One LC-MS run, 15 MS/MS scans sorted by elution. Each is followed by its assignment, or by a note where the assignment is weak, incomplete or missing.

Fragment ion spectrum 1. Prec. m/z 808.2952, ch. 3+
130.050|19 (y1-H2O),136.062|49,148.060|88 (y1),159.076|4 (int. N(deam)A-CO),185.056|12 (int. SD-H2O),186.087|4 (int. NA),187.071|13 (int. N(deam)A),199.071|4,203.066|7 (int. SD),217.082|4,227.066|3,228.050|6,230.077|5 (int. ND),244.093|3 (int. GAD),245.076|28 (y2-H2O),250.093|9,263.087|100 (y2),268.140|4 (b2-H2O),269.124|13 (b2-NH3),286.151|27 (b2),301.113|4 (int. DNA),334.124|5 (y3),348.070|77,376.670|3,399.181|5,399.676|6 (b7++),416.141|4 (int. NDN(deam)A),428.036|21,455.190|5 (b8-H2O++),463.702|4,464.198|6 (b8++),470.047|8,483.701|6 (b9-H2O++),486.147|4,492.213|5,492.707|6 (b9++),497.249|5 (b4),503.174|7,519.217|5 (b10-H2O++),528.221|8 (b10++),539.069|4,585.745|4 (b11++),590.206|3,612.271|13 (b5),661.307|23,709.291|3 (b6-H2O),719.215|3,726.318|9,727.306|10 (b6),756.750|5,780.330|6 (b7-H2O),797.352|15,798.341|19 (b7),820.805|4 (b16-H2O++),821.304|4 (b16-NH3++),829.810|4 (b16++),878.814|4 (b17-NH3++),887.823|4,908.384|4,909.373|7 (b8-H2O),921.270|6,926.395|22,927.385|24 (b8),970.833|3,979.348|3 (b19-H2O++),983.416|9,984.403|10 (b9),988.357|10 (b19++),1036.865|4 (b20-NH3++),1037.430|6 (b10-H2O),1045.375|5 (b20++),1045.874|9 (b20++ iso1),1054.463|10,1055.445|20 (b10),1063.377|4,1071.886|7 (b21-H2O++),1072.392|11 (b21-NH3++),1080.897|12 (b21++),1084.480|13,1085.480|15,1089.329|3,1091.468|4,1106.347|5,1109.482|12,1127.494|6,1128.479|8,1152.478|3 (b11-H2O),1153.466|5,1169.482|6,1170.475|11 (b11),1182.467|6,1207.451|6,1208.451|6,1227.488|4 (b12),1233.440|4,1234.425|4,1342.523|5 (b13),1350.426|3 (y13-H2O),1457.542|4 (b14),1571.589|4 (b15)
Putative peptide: ERPNDN(deam)AEGADGDDNSDSDNADE (90%)

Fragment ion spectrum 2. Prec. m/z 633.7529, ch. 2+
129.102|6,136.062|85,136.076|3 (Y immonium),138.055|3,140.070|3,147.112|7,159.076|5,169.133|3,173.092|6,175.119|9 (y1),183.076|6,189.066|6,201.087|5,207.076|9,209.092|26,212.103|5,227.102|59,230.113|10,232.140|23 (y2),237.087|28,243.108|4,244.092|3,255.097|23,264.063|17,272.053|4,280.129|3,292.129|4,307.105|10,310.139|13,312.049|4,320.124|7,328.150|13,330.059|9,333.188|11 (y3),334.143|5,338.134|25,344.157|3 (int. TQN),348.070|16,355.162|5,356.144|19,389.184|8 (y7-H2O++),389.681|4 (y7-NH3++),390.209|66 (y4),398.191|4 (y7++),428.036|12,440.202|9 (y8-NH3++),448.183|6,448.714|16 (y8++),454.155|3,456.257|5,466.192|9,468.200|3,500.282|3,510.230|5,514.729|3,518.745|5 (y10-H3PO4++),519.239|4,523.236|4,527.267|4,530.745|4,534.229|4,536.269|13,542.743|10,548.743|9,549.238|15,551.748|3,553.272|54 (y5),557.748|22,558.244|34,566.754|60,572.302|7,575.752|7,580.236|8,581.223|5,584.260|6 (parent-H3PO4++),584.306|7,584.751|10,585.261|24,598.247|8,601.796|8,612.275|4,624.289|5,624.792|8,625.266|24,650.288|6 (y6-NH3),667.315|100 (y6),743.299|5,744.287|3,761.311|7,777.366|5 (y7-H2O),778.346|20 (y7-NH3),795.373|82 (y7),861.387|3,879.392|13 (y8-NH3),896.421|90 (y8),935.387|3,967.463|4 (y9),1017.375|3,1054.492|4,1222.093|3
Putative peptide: MS(ph)ATQNYGTGR via the M+1 peak (99%)

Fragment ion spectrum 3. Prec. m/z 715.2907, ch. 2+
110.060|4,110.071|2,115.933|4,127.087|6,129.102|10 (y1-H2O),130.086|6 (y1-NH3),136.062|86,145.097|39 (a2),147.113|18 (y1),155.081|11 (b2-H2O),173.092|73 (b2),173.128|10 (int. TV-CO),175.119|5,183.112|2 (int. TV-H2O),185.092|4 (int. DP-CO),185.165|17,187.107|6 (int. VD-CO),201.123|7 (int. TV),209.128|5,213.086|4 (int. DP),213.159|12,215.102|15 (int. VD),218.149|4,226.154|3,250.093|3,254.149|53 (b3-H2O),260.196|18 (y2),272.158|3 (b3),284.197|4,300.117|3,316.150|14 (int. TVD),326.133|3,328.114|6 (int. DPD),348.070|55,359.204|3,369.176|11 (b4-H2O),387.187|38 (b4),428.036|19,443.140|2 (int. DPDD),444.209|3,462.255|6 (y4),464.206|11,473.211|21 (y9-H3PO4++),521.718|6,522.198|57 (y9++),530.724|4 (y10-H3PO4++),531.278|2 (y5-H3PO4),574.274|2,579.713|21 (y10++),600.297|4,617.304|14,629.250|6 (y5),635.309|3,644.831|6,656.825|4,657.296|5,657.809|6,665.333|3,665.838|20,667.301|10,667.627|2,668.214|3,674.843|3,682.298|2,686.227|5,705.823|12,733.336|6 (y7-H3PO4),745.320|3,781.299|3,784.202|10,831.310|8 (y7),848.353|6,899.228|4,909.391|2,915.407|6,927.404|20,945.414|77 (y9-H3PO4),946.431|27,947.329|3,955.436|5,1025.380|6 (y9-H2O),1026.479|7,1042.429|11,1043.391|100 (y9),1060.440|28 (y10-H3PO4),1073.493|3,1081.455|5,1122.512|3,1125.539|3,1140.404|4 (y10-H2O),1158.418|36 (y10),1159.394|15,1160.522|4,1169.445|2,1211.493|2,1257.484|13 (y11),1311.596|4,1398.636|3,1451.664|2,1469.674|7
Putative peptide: ATVDPDDSS(ph)SDIK (80%) / ATVDPDDS(ph)SSDIK (20%)
The fragments leave the site open.

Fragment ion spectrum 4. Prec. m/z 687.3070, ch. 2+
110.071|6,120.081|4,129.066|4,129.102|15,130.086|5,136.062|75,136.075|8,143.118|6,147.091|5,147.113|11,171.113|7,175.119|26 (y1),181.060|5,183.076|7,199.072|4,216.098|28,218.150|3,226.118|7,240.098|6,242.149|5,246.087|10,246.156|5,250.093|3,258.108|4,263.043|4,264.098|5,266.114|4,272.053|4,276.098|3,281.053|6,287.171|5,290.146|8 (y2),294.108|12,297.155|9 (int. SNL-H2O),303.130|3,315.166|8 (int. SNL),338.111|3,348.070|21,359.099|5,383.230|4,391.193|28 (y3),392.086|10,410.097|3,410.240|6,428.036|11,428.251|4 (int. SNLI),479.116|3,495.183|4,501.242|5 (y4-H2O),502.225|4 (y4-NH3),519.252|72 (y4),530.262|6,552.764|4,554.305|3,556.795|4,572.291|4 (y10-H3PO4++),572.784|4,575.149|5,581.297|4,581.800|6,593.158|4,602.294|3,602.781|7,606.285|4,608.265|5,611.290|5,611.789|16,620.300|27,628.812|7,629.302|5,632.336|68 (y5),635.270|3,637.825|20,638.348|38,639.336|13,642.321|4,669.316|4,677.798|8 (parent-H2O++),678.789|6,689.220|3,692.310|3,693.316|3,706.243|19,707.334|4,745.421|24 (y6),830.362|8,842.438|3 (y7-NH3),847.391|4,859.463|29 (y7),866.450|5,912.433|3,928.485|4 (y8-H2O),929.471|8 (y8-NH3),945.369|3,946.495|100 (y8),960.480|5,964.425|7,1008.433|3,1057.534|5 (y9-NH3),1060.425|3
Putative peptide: MS(ph)QSNLIQTDR via the M+1 peak (99%)

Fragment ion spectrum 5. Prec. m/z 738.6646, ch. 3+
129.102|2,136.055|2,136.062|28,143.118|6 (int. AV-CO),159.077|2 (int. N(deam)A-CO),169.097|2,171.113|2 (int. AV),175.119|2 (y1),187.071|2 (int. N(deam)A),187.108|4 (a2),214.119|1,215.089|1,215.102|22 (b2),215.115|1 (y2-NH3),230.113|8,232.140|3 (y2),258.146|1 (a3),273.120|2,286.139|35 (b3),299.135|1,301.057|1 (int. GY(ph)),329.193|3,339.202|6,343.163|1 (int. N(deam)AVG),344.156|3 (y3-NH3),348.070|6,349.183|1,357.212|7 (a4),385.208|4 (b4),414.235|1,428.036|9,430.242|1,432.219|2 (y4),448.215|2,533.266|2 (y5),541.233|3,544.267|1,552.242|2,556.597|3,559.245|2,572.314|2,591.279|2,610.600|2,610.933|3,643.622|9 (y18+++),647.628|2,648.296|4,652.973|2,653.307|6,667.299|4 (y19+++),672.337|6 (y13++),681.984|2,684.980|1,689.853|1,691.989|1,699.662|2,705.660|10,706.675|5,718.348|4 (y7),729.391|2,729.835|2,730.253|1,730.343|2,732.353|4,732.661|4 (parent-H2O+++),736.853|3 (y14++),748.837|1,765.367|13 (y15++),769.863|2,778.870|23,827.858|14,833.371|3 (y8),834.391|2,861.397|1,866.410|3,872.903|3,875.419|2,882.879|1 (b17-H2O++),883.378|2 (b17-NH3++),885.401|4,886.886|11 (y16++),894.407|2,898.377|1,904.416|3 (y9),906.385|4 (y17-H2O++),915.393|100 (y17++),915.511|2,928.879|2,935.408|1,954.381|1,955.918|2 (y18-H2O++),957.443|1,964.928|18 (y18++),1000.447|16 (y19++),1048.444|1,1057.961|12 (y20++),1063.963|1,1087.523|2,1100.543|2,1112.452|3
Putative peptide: VN(deam)AVGY(ph)GESRPVADNATAEGR (90%)

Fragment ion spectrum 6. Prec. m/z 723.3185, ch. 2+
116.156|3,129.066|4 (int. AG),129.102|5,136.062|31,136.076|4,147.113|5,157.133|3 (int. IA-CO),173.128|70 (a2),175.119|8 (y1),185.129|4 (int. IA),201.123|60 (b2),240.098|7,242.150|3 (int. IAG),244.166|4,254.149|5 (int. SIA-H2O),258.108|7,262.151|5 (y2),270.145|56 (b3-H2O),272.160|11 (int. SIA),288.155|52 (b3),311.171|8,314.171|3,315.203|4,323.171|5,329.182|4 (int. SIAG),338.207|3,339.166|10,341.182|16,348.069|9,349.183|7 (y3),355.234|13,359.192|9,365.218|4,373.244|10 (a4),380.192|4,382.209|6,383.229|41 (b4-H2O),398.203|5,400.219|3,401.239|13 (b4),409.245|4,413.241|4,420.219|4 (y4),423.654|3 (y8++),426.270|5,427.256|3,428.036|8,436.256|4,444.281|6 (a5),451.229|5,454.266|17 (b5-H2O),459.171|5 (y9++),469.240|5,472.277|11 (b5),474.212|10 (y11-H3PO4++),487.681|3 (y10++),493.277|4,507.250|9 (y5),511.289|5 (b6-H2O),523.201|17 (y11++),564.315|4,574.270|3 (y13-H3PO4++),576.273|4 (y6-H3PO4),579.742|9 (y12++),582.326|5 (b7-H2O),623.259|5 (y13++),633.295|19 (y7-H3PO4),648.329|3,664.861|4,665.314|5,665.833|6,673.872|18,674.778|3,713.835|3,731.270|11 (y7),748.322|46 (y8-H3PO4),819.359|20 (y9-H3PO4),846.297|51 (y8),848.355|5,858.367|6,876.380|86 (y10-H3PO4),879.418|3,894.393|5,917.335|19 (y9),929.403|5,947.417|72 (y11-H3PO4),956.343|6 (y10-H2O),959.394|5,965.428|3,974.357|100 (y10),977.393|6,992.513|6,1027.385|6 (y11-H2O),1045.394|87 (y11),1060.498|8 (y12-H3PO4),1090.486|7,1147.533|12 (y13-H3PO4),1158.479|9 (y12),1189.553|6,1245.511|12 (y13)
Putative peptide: SLSIAGAN(deam)GS(ph)SASSR (90%)

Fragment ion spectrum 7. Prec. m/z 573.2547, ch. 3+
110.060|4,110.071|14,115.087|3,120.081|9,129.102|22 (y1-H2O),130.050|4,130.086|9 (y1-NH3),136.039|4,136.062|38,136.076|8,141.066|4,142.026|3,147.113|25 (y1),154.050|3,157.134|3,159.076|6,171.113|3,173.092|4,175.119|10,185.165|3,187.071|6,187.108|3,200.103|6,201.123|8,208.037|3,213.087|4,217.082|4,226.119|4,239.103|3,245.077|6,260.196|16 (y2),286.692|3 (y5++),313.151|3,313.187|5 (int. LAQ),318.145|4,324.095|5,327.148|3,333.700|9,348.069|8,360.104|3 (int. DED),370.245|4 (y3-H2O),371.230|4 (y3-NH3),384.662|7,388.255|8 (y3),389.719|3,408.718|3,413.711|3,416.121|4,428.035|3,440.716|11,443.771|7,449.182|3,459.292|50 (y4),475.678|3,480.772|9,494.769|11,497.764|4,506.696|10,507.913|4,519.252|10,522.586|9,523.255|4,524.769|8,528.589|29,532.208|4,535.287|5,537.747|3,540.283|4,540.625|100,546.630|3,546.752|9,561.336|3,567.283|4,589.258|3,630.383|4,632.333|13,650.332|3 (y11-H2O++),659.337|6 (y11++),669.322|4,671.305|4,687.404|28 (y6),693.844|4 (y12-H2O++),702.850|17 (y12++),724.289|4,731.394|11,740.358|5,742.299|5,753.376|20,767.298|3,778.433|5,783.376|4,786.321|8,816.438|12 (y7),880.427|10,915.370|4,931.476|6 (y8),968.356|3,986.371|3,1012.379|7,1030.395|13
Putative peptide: MT(ph)SRTEDEDLAQIK via the M+1 peak (55%) / MTS(ph)RTEDEDLAQIK via the M+1 peak (25%) / MTSRT(ph)EDEDLAQIK via the M+1 peak (15%)
The fragments leave the site open.

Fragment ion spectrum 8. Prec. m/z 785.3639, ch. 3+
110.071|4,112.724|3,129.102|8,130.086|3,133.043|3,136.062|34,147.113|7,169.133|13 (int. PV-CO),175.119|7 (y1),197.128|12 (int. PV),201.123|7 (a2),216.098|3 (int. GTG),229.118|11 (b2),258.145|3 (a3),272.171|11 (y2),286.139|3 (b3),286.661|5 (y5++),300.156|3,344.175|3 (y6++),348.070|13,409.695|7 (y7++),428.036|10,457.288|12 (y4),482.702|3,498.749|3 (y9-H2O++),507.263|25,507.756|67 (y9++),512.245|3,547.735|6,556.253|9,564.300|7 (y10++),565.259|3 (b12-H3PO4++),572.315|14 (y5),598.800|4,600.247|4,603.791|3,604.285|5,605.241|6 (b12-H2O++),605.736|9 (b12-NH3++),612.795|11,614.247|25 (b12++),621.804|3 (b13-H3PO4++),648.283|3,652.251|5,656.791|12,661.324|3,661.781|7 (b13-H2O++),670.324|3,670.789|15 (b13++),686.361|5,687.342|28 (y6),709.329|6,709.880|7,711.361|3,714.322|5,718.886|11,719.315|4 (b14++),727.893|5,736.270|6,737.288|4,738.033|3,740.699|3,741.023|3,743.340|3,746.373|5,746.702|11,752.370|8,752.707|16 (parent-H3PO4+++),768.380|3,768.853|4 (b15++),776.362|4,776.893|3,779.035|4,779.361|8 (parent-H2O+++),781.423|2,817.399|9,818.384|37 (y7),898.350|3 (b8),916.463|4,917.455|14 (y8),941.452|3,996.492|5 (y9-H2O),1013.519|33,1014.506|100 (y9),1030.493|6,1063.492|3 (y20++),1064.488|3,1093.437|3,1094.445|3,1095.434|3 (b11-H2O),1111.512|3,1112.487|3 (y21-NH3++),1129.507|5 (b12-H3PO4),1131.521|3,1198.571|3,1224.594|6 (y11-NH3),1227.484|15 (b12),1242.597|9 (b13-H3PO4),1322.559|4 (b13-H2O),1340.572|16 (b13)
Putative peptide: LDGT(ph)SDKTGTGNLPVMN(deam)DGKPR (90%)

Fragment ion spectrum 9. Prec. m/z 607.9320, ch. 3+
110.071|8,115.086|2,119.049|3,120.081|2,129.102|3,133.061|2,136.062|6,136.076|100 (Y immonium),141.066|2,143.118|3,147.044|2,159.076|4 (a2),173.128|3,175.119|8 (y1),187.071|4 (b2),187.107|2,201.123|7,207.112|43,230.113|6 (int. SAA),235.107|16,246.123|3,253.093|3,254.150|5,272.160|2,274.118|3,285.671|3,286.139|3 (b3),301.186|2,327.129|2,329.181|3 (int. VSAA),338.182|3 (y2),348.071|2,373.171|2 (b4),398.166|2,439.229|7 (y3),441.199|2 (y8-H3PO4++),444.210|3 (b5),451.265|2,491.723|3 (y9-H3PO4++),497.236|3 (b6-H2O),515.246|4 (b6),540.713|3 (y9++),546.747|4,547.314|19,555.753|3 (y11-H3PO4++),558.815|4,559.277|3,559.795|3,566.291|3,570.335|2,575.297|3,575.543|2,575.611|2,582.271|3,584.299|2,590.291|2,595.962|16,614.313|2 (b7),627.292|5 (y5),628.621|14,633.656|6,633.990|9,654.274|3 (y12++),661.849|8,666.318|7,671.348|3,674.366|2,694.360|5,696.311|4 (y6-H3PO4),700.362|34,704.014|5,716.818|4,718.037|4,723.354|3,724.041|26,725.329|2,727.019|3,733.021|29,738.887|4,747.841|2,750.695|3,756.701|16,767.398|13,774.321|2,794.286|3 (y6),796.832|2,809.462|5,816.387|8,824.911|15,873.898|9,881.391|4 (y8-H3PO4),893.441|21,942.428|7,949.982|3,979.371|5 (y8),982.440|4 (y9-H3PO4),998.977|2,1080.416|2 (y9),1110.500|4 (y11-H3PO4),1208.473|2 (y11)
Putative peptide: ADVSAAVGATGQS(ph)GMTYR (99%)

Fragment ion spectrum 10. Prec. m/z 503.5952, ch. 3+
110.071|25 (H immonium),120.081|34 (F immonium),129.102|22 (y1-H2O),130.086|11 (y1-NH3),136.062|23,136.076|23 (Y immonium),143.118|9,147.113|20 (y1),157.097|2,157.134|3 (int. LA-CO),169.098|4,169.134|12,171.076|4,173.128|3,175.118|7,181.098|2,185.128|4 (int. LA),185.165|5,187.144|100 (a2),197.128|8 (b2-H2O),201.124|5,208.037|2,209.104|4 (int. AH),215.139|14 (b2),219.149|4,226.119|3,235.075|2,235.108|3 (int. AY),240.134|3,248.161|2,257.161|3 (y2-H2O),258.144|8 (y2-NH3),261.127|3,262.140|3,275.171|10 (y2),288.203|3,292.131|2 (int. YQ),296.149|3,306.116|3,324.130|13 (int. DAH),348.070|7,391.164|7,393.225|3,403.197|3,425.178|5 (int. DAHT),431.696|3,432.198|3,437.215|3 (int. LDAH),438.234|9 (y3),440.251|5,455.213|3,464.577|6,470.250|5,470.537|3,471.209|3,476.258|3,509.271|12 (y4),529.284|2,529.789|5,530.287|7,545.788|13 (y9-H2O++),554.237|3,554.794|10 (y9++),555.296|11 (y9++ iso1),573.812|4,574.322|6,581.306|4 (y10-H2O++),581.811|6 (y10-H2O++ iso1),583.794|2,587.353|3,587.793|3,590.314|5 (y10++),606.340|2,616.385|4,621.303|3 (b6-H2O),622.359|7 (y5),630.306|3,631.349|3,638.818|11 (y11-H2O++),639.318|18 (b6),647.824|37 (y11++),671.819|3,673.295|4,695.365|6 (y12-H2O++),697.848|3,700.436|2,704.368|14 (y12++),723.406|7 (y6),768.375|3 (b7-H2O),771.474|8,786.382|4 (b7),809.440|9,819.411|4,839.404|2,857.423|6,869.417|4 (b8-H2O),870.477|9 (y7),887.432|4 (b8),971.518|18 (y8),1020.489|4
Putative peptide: TLDAHTFTLAYQK (99%)

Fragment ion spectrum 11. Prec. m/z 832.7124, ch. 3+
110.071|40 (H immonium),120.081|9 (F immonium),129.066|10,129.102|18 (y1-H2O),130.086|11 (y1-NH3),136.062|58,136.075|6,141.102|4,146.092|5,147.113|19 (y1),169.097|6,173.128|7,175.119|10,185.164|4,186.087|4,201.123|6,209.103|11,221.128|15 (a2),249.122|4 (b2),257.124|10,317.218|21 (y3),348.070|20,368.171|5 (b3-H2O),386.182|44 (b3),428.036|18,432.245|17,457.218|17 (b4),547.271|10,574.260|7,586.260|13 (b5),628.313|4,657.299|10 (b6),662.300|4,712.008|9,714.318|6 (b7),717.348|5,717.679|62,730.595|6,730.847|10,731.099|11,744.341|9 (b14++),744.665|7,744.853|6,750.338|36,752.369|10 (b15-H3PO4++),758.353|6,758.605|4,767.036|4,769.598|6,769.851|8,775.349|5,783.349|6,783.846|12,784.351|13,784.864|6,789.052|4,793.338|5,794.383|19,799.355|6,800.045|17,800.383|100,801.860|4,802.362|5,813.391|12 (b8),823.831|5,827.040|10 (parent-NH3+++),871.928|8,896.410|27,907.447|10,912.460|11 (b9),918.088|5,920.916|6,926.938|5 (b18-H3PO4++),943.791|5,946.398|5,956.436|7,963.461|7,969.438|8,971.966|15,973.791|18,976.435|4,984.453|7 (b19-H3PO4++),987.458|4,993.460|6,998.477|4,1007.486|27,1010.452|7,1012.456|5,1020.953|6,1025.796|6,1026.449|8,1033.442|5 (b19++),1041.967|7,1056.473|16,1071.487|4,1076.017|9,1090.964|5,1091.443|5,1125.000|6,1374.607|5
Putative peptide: TFHAEAGVVISAS(ph)HNPHDDNGIK (55%) / TFHAEAGVVIS(ph)ASHNPHDDNGIK (40%)
The fragments leave the site open.

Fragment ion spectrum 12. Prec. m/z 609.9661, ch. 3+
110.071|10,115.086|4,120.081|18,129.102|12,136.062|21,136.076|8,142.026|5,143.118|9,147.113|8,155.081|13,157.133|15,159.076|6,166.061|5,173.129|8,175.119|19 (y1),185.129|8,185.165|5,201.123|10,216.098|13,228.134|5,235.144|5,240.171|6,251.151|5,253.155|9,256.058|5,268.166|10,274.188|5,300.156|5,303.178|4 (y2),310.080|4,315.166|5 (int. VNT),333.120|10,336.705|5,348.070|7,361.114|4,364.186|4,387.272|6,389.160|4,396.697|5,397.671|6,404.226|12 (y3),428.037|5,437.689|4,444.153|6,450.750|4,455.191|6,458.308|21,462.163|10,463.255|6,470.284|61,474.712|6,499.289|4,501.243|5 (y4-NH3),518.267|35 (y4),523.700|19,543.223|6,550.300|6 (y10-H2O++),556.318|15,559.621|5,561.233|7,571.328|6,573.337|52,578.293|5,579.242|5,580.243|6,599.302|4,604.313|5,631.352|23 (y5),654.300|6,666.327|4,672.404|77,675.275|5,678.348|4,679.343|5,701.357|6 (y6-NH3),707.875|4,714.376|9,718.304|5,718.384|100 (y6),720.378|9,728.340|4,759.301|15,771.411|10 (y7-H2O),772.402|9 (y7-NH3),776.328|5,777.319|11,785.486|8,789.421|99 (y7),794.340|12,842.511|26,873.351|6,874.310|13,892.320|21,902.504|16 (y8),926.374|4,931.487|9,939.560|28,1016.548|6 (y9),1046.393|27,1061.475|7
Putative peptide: MALT(ph)VNTNIASLNTQR via the M+1 peak (65%) / MALTVNT(ph)NIASLNTQR via the M+1 peak (20%) / MALT(ph)VN(deam)TNIASLNTQR (15%)

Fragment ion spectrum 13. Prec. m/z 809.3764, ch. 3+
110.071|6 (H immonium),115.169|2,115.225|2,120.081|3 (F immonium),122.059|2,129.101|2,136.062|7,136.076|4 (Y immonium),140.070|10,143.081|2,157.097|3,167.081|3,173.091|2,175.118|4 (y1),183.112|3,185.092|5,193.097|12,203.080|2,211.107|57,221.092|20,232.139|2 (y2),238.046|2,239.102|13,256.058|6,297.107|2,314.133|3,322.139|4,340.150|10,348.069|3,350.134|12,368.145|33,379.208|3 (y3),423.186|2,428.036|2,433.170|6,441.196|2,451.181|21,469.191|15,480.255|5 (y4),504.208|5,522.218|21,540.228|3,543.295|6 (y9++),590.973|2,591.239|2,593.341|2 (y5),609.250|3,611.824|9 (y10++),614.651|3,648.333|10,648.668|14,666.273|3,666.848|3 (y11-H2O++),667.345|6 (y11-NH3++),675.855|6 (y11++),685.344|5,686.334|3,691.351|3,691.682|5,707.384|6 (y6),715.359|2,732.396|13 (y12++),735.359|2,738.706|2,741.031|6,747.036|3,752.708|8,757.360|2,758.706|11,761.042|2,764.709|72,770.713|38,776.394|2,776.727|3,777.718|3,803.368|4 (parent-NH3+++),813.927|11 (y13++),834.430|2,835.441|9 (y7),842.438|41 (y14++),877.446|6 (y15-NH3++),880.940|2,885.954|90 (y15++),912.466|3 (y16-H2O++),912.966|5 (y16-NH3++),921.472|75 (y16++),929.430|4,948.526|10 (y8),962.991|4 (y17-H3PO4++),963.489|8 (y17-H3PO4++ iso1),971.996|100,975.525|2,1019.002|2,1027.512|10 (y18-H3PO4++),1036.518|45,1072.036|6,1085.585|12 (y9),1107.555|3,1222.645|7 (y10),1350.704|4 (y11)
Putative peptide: MAAET(ph)ASGYIQHHLQNLTFGR via the M+1 peak (99%)

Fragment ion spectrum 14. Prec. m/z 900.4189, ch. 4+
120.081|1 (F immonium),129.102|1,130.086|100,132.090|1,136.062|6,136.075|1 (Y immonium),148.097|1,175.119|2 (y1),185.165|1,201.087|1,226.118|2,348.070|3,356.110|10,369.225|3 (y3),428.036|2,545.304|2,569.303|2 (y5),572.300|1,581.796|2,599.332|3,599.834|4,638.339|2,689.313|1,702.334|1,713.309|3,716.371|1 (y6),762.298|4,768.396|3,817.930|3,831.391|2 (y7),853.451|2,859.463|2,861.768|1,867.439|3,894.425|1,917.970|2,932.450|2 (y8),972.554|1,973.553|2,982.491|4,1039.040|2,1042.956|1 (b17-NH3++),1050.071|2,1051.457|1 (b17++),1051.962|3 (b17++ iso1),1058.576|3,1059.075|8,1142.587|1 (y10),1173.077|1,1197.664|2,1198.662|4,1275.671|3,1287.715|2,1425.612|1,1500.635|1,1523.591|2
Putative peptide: EY(ph)HEDEKTVLLDHQGQVPAQGPLTDFAEPPR via the M+2 peak (50%) / EYHEDEKT(ph)VLLDHQGQVPAQGPLTDFAEPPR via the M+2 peak (15%) / EY(ph)HEDEKTVLLDHQGQ(deam)VPAQGPLTDFAEPPR via the M+1 peak (5%) / EY(ph)HEDEKTVLLDHQGQVPAQ(deam)GPLTDFAEPPR via the M+1 peak (5%)

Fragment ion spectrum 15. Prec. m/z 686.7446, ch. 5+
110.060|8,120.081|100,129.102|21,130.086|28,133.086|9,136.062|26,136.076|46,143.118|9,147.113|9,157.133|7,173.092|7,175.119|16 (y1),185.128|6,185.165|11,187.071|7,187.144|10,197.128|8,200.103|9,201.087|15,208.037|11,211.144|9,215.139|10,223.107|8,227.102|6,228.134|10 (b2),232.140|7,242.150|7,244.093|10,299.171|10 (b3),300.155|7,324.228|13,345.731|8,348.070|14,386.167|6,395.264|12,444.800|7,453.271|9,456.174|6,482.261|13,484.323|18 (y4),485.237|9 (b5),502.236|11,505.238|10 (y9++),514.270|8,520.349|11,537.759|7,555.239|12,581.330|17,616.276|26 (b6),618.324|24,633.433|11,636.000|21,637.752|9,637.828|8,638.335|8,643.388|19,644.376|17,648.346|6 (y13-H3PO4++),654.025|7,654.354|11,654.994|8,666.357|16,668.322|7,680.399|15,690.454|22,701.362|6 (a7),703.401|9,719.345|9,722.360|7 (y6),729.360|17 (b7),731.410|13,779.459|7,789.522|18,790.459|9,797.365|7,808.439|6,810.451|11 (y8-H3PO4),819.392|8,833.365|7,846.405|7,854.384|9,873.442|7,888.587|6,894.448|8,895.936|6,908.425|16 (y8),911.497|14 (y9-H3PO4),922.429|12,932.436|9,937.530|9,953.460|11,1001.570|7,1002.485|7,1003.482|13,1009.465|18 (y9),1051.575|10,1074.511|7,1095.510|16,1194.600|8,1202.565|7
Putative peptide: VQAGEMIPGDGEVIEGVAAVNEAAITGES(ph)APVIR (90%)

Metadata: The sample was taken from Pseudomonas aeruginosa PAO1. LB cultures with L-arabinose induction; urea lysis, trypsin digestion, reduction/alkylation, phosphopeptide enrichment; nano-LC (EASY-nLC 1000, 15 cm C18) with data-dependent MS/MS on Q Exactive Plus/HF; MaxQuant search. Recorded for this sample: strain: PAO1; genotype: overexpression of pfkA-pfkB-pfpC (KKP) from pHERD20T; treatment: L-arabinose induction; medium: LB with ampicillin. Protease for the digest: trypsin. Data were collected with HCD fragmentation on Q Exactive HF.